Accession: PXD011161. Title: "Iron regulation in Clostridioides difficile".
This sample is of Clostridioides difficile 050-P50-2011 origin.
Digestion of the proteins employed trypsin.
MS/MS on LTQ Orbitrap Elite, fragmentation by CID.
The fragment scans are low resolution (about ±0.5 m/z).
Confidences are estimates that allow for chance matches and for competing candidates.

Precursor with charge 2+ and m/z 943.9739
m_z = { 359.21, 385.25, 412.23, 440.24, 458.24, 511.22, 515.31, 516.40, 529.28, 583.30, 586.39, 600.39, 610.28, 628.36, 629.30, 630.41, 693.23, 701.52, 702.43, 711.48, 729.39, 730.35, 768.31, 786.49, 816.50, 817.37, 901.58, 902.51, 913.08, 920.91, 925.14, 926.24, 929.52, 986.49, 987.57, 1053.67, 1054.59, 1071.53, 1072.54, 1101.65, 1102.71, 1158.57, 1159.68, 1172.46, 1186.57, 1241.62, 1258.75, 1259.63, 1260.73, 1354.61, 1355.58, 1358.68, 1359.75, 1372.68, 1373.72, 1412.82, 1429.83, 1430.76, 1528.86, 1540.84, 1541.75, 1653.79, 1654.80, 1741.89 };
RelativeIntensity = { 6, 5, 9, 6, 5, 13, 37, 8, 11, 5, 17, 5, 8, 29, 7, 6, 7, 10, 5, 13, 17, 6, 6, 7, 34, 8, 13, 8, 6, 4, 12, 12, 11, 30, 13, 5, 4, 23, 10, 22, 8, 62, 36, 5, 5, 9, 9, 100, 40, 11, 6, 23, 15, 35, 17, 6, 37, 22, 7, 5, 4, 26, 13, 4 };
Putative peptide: SGDVVAVTGDGIN[Deamidated]DAPALSK
Conf.: firm
Could also be: n/a
Formula: C79H131N21O32
Calculated mass: 1885.9269 Da
Share of listed intensity explained: 90%
Bonds covered: 14 of 19
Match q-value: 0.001
Labelled peaks: 515.31 [y5], 586.39 [y6], 701.52 [y7], 816.50 [y8], 929.52 [y9], 986.49 [y10], 1101.65 [y11], 1158.57 [y12], 1259.63 [y13], 1358.68 [y14], 1429.83 [y15], 1528.86 [y16], 359.21 [b4], 458.24 [b5], 529.28 [b6], 628.36 [b7], 729.39 [b8], 786.49 [b9], 901.58 [b10], 1071.53 [b12], 1186.57 [b13], 1372.68 [b15], 1540.84 [b17], 1653.79 [b18], 1241.62 [y13-H2O], 1412.82 [y15-NH3], 440.24 [b5-H2O], 511.22 [b6-H2O], 610.28 [b7-H2O], 711.48 [b8-H2O], 768.31 [b9-H2O], 1053.67 [b12-H2O], 1354.61 [b15-H2O], 600.39 [a7], 516.40 [y5 isotope], 629.30 [b7 isotope], 702.43 [y7 isotope], 730.35 [b8 isotope], 817.37 [y8 isotope], 902.51 [b10 isotope], 987.57 [y10 isotope], 1072.54 [b12 isotope], 1102.71 [y11 isotope], 1159.68 [y12 isotope], 1260.73 [y13 isotope], 1359.75 [y14 isotope], 1373.72 [b15 isotope], 1430.76 [y15 isotope], 1541.75 [b17 isotope], 1654.80 [b18 isotope]